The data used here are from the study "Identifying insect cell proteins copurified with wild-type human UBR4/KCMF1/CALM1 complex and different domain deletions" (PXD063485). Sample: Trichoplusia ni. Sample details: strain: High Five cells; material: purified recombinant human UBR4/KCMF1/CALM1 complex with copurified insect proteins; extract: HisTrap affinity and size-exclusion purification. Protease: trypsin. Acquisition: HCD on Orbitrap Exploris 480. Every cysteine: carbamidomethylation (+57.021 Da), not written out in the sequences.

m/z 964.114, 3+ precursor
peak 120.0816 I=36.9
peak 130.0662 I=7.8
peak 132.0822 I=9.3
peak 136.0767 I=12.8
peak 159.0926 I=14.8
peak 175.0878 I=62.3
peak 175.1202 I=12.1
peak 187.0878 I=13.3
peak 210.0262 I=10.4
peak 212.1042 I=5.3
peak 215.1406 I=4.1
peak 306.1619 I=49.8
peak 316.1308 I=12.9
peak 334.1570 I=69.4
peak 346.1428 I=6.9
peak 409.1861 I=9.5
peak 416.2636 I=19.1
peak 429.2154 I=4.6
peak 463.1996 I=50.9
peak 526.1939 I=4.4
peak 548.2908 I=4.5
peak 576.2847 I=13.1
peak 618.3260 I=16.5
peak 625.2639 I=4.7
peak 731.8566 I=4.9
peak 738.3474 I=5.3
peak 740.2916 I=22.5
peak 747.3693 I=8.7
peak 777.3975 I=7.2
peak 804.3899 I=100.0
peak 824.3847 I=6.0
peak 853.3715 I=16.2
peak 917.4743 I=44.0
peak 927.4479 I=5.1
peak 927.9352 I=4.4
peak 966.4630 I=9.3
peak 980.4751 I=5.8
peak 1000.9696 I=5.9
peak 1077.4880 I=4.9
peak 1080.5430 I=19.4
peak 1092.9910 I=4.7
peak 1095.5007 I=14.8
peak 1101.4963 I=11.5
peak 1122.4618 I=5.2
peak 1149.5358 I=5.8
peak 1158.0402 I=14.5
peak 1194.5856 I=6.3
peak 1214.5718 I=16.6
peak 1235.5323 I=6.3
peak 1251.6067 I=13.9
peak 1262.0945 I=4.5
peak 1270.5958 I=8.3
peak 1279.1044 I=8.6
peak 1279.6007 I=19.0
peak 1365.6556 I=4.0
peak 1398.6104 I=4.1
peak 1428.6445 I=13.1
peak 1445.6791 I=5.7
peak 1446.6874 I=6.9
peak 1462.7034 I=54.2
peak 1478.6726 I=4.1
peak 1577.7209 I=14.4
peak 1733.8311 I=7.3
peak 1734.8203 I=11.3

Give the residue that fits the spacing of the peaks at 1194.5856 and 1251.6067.
The distance between the peaks is 57.0211, which fits the residue mass of glycine (G), 57.0215.

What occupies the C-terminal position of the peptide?
Arginine (R).

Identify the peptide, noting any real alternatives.
FWEIISDEHGVDPNGNYIGESDLQR, probability 0.99

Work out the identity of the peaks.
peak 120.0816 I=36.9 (F immonium)
peak 130.0662 I=7.8 (unknown)
peak 132.0822 I=9.3 (unknown)
peak 136.0767 I=12.8 (Y immonium)
peak 159.0926 I=14.8 (W immonium)
peak 175.0878 I=62.3 (unknown)
peak 175.1202 I=12.1 (y1)
peak 187.0878 I=13.3 (unknown)
peak 210.0262 I=10.4 (unknown)
peak 212.1042 I=5.3 (int. PN)
peak 215.1406 I=4.1 (unknown)
peak 306.1619 I=49.8 (a2)
peak 316.1308 I=12.9 (int. WE)
peak 334.1570 I=69.4 (b2)
peak 346.1428 I=6.9 (unknown)
peak 409.1861 I=9.5 (int. HGVD)
peak 416.2636 I=19.1 (y3)
peak 429.2154 I=4.6 (int. WEI)
peak 463.1996 I=50.9 (b3)
peak 526.1939 I=4.4 (unknown)
peak 548.2908 I=4.5 (a4)
peak 576.2847 I=13.1 (b4)
peak 618.3260 I=16.5 (y5)
peak 625.2639 I=4.7 (unknown)
peak 731.8566 I=4.9 (y13++)
peak 738.3474 I=5.3 (unknown)
peak 740.2916 I=22.5 (unknown)
peak 747.3693 I=8.7 (y6)
peak 777.3975 I=7.2 (unknown)
peak 804.3899 I=100.0 (y7)
peak 824.3847 I=6.0 (unknown)
peak 853.3715 I=16.2 (unknown)
peak 917.4743 I=44.0 (y8)
peak 927.4479 I=5.1 (unknown)
peak 927.9352 I=4.4 (unknown)
peak 966.4630 I=9.3 (unknown)
peak 980.4751 I=5.8 (unknown)
peak 1000.9696 I=5.9 (unknown)
peak 1077.4880 I=4.9 (unknown)
peak 1080.5430 I=19.4 (y9)
peak 1092.9910 I=4.7 (y20-NH3++)
peak 1095.5007 I=14.8 (unknown)
peak 1101.4963 I=11.5 (y20++)
peak 1122.4618 I=5.2 (unknown)
peak 1149.5358 I=5.8 (y21-NH3++)
peak 1158.0402 I=14.5 (y21++)
peak 1194.5856 I=6.3 (y10)
peak 1214.5718 I=16.6 (unknown)
peak 1235.5323 I=6.3 (unknown)
peak 1251.6067 I=13.9 (y11)
peak 1262.0945 I=4.5 (unknown)
peak 1270.5958 I=8.3 (y23-NH3++)
peak 1279.1044 I=8.6 (y23++)
peak 1279.6007 I=19.0 (y23++ isotope)
peak 1365.6556 I=4.0 (y12)
peak 1398.6104 I=4.1 (unknown)
peak 1428.6445 I=13.1 (b12)
peak 1445.6791 I=5.7 (y13-NH3)
peak 1446.6874 I=6.9 (y13-NH3 isotope)
peak 1462.7034 I=54.2 (y13)
peak 1478.6726 I=4.1 (unknown)
peak 1577.7209 I=14.4 (y14)
peak 1733.8311 I=7.3 (y16)
peak 1734.8203 I=11.3 (y16 isotope)

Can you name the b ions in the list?
b2, b3, b4 and b12.

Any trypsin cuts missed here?
No missed sites.

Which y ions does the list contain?
y1, y3, y5, y6, y7, y8, y9, y10, y11, y12, y13, y14, y16, y20, y21 and y23.